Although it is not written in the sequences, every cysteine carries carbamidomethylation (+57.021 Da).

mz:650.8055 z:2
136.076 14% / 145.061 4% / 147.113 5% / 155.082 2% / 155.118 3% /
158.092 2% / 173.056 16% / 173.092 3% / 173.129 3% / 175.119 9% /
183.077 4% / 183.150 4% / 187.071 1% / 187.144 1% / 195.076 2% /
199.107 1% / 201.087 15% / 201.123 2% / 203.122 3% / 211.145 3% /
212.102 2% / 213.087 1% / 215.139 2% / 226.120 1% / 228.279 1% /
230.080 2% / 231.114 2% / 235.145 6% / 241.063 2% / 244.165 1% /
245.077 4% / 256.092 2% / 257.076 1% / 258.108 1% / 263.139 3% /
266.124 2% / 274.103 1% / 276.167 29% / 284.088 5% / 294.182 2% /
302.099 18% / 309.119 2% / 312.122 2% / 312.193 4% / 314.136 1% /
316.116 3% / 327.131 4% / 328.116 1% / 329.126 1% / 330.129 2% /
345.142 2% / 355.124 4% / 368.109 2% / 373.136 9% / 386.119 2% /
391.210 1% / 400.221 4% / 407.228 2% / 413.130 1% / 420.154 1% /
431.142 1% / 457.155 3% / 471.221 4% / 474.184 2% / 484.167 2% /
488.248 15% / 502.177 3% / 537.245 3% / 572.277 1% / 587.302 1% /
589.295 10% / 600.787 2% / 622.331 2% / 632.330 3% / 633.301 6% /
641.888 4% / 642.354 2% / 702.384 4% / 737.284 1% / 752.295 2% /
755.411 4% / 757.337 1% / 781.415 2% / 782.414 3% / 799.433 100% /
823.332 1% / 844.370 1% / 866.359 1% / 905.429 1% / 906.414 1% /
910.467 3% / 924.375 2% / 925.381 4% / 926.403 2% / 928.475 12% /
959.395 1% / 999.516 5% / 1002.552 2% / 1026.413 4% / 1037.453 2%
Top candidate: GDEAEPLTPDTR 0.99
PTMs: none | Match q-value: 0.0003 | Protein: Uncharacterized protein (A0A8R1WLM5) | Protein positions: 490-501 | Taxon: Bombyx mori | Stretches of unproven order: G1-D2, P9-D10
Matched peaks: a2 at 145.061; y1-NH3 at 158.092; b2 at 173.056; int. EA-CO at 173.092; y1 at 175.119; int. EA-H2O at 183.077; int. PL-CO at 183.150; int. LT-CO at 187.144; int. TP at 199.107; int. EA at 201.087; int. PL at 211.145; int. PD at 213.087; int. LT at 215.139; int. DE at 245.077; a3 at 274.103; y2 at 276.167; b3-H2O at 284.088; int. PLT-H2O at 294.182; b3 at 302.099; int. EAE-H2O at 312.122; int. PLT at 312.193; int. TPD at 314.136; int. DEA at 316.116; int. EAE at 330.129; a4 at 345.142; b4-H2O at 355.124; b4 at 373.136; y7^2 at 400.221; y4-NH3 at 471.221; a5 at 474.184; b5-H2O at 484.167; y4 at 488.248; b5 at 502.177; y5 at 589.295; y6 at 702.384; y7-H2O at 781.415; y7-NH3 at 782.414; y7 at 799.433; y8-H2O at 910.467; y8 at 928.475; y9 at 999.516

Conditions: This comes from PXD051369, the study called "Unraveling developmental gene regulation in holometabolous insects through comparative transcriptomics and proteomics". Species: Bombyx mori. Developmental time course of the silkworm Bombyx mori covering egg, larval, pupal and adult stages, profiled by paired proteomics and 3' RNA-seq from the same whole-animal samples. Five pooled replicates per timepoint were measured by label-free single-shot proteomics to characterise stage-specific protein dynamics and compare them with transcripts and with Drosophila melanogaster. The sample: material: whole animal; time: pupa, day 3 post-pupation; stage: pupa. Protein cleavage by trypsin. The fragmentation method was HCD, and the measurements were made on Orbitrap Exploris 480.